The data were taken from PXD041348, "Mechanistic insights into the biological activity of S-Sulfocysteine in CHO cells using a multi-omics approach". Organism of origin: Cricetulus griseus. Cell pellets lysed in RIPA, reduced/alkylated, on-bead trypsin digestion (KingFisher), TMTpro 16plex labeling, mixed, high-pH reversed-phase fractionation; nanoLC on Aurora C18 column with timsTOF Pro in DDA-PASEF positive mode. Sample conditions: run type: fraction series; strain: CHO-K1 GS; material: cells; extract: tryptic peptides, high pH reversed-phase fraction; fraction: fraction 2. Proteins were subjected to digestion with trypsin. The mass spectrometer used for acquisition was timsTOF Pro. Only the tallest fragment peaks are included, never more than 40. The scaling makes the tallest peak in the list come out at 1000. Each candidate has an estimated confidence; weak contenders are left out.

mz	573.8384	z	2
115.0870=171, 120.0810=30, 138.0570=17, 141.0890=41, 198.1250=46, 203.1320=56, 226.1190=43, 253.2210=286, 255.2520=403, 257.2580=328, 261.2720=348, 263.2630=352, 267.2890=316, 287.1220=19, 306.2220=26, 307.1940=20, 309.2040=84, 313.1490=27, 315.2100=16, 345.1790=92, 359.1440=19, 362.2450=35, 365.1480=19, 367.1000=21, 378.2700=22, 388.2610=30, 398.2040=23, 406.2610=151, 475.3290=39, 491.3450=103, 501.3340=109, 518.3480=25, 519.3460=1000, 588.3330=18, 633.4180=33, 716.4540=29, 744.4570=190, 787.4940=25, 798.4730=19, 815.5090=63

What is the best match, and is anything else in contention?
[TMTpro]-TLPQAEAL (fairly high)

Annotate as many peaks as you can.
378.2700: a1, 406.2610: b1, 491.3450: a2, 501.3340: b2-18, 519.3460: b2, 744.4570: b4, 787.4940: a5, 798.4730: b5-17, 815.5090: b5

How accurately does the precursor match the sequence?
The calculated m/z comes out at 573.8381, for an error of +0.5 ppm.